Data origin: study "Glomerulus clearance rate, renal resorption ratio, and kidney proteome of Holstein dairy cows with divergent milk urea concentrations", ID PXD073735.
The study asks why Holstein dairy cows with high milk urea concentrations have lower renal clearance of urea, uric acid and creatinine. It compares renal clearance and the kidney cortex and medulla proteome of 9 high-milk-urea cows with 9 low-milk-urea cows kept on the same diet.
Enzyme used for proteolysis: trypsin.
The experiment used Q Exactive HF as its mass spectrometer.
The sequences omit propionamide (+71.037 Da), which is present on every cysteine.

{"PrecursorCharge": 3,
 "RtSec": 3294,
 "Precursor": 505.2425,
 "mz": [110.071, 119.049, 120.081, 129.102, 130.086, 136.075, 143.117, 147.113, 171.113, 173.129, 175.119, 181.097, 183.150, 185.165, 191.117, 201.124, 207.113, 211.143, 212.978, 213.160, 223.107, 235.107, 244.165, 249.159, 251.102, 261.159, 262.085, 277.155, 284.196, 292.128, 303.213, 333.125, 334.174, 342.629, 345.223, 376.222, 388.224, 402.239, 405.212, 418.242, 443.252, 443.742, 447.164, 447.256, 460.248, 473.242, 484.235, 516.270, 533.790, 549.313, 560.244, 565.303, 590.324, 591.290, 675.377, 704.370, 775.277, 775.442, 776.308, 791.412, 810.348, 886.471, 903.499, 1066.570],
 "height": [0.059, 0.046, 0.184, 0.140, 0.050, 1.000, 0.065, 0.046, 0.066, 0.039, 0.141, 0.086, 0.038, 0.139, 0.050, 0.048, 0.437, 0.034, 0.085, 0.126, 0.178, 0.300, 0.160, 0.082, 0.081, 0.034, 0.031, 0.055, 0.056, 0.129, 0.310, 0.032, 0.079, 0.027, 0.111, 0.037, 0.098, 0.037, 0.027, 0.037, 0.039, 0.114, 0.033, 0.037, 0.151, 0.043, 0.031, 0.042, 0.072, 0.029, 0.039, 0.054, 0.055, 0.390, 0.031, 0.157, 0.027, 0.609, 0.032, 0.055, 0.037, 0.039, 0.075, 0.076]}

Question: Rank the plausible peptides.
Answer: SYLNM[Oxidation]NAIMDAVR (99%)

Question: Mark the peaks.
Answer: immonium Y 136.075; y1 175.119; a2 223.107; b2 251.102; y3 345.223; internal NM[Oxidation]NA 447.164; y4 460.248; y5 591.290; y6 704.370; b7 810.348
Looks chimeric with: YAVLYQPLFDKR, 3+, precursor 504.95. Ions: b2 235.107; y2 303.213; b3 334.174; y3 418.242; b4 447.256; y4 565.303; y6 775.442; y7 903.499; y8 1066.570